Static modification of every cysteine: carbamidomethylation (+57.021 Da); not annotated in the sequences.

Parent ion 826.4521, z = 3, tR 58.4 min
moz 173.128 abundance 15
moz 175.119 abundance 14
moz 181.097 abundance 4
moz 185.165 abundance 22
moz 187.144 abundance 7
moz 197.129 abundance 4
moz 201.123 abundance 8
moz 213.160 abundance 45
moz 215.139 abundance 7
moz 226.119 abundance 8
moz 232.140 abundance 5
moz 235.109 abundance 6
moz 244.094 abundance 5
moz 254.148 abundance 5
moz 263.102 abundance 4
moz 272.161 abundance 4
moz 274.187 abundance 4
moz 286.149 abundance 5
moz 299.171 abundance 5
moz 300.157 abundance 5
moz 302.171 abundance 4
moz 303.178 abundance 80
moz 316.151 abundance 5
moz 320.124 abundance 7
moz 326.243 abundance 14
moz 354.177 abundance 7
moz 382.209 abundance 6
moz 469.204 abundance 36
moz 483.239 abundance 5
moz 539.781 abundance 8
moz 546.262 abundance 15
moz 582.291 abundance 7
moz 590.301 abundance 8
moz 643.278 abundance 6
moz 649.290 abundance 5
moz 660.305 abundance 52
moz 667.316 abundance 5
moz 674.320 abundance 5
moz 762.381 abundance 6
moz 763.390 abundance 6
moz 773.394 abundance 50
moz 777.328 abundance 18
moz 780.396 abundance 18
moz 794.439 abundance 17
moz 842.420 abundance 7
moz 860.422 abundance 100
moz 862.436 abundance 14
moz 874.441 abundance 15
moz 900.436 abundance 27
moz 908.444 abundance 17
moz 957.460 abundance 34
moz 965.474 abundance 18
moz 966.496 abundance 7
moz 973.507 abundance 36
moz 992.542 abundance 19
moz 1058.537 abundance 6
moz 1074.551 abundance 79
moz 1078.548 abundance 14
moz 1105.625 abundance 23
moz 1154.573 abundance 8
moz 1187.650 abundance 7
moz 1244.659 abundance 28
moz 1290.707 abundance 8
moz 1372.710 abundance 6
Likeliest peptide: no confident match
Precursor neutral mass: 2476.334 Da

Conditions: The peptides result from digestion with trypsin. Spectra were acquired by HCD fragmentation; the instrument was Q Exactive HF.